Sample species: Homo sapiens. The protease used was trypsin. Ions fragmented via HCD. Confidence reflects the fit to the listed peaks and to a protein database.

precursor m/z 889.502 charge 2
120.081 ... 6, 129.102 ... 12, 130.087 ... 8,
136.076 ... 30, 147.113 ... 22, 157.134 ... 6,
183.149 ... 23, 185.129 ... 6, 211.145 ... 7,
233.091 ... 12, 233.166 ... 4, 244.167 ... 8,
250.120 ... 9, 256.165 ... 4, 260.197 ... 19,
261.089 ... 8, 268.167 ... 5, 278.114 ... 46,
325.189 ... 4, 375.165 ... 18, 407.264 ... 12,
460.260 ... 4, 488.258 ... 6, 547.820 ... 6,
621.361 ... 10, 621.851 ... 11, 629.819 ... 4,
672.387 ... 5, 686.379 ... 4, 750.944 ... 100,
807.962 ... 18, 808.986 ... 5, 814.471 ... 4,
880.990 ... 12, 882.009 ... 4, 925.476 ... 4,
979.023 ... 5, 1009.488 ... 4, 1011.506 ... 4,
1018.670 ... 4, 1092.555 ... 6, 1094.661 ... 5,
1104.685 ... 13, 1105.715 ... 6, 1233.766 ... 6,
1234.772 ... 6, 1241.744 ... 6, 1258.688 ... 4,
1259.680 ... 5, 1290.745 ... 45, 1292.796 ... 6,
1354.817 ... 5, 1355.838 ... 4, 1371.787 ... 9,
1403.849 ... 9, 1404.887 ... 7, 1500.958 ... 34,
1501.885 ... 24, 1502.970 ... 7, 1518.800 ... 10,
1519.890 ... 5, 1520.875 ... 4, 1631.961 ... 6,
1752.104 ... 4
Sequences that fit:
* YNPIGESVLREIFIK (very strong)
Modifications: none
Theoretical neutral mass: 1776.9774 Da
Protein's organism: Homo sapiens
Peak labels:
y1+ 147.113
y2+ 260.197
y3+ 407.264
y9+ 1104.685
y11+ 1290.745
y12+ 1403.849
y13++ 750.944
y14++ 807.962
b2+ 278.114
b3+ 375.165
b4+ 488.258
b11++ 629.819
b12++ 686.379
b13+ 1518.800
y1-H2O+ 129.102
y1-NH3+ 130.087
b2-NH3+ 261.089
a2+ 250.120
prec-NH3++ 880.990
int. PI-CO 183.149
int. PI 211.145
int. PIG 268.167
int. NPI 325.189
imm(F) 120.081
imm(Y) 136.076